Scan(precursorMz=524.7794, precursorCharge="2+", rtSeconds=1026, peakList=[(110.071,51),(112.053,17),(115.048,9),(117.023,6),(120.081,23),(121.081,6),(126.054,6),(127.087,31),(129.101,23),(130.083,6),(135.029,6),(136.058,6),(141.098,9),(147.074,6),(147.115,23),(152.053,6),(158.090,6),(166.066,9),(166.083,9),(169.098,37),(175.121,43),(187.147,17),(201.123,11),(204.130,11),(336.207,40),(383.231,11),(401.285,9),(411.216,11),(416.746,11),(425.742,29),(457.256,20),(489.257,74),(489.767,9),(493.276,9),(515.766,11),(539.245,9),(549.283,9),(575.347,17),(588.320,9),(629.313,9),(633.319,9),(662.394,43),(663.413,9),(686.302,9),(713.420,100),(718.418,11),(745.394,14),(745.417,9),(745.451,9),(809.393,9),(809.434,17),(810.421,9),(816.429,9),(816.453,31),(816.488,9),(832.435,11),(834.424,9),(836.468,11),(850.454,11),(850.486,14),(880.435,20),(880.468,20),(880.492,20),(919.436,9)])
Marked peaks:
158.090	y1-NH3
169.098	b2
175.121	y1
401.285	y3
489.257	y9++
515.766	precursor-H2O++
575.347	y5
662.394	y6
809.434	y7
880.468	y8
Putative peptide: APAM[+15.9949]SSSLIR
Est. probability: 0.99
Molecular formula: C43H77N13O15S
Theoretical neutral mass: 1047.5383 Da
Mass error: +5.7 ppm
Intensity explained: 26%
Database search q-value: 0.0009
Measured neutral mass: 1047.544 Da

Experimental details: The sample is from Cannabis sativa. About 50 mg hypocotyl lysed (PreOmics iST), homogenized, sequentially extracted into 3 cell wall protein fractions, Bradford quantified, 50 µg digested (iST); nanoLC (Eksigent NanoLC-425) coupled to TripleTOF 6600+. The sample: material: hypocotyl; treatment: cadmium + silicon. Cleavage enzyme: trypsin. Instrument = TripleTOF 6600; fragmentation = CID.